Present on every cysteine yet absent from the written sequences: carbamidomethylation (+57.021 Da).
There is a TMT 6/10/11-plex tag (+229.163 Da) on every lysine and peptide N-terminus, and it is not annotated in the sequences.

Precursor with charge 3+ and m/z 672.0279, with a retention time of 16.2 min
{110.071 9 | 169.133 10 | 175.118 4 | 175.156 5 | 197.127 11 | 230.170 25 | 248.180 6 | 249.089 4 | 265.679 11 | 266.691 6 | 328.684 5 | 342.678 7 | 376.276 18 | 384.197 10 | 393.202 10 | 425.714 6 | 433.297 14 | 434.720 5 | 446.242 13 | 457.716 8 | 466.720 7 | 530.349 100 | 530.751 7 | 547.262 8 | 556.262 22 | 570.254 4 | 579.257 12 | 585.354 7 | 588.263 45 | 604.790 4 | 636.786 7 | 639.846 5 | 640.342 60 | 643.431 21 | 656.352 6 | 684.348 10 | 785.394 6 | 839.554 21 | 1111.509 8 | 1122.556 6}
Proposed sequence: TDTHTM(+15.99)QDPVLPGK (99%)
Modified residues: oxidation on M6
Elemental formula: C81[13C]8H146N20[15N]2O28S
Intensity explained: 71%
Bond coverage: 11 of 13
Source protein: Chromosome 1 open reading frame 116 (C1orf116, A0A8V1A7H2)
Peak annotations: 376.276 [y(1)+], 433.297 [y(2)+], 530.349 [y(3)+], 265.679 [y(3)++], 643.431 [y(4)+], 839.554 [y(6)+], 446.242 [b(2)+], 684.348 [b(4)+], 342.678 [b(4)++], 785.394 [b(5)+], 393.202 [b(5)++], 466.720 [b(6)++], 530.751 [b(7)++], 588.263 [b(8)++], 636.786 [b(9)++], 384.197 [b(5)-H2O++], 457.716 [b(6)-H2O++], 579.257 [b(8)-H2O++], 656.352 [a(4)+], 169.133 [PV-CO internal], 197.127 [PV internal], 249.089 [TM(+15.99) internal], 110.071 [H immonium], 230.170 [whole tag]

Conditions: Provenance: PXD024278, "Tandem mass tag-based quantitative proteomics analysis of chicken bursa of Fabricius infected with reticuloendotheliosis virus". Taxonomy: Gallus gallus. The sample: strain: specific-pathogen-free chicken; material: bursa of Fabricius; fraction: 8. Proteins were digested with trypsin. Acquisition: HCD on Q Exactive Plus.